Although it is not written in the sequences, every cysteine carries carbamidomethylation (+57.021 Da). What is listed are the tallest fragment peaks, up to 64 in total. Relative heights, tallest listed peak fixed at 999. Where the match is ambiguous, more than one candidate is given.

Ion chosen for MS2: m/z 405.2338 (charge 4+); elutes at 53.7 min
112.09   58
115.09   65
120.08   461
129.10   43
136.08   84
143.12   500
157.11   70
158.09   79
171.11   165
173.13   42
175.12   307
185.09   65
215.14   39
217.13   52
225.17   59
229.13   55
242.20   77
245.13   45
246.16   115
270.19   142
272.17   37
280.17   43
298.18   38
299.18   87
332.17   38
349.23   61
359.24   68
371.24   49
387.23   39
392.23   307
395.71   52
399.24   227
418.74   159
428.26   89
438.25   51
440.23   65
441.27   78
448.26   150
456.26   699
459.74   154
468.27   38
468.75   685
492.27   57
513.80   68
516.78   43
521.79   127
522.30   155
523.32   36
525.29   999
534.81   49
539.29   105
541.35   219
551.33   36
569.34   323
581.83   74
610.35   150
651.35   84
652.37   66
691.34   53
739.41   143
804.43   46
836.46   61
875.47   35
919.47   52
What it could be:
1. RIEGLIEREYLAR: confident, 99%
Theoretical neutral mass: 1616.8998 Da
Measured neutral mass: 1616.906 Da
Identified fragments:
175.12 y1 +R
246.16 y2 +A
359.24 y3 +L
522.30 y4 +Y
651.35 y5 +E
468.75 y7²⁺ +ER
525.29 y8²⁺ +I
581.83 y9²⁺ +L
610.35 y10²⁺ +G
270.19 b2 +RI
399.24 b3 +E
456.26 b4 +G
569.34 b5 +L
157.11 y1-H2O
158.09 y1-NH3
229.13 y2-NH3
395.71 y6-NH3²⁺
919.47 y7-NH3
459.74 y7-H2O²⁺
516.78 y8-NH3²⁺
438.25 b4-H2O
551.33 b5-H2O
242.20 a2
371.24 a3
428.26 a4
541.35 a5
143.12 internal GL-CO
171.11 internal GL
112.09 Imm-R-NH3
136.08 Imm-Y

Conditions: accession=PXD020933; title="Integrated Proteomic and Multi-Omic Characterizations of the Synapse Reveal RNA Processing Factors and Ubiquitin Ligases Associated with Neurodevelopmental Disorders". Species in the dataset: Homo sapiens and Mus musculus. Sample conditions: material: cortex; genotype: wild type; treatment: immunoprecipitation with anti-CUL3; time: adult; extract: immunoprecipitate. Cleaved with trypsin. The instrument in this experiment was Q Exactive; ions were fragmented by HCD.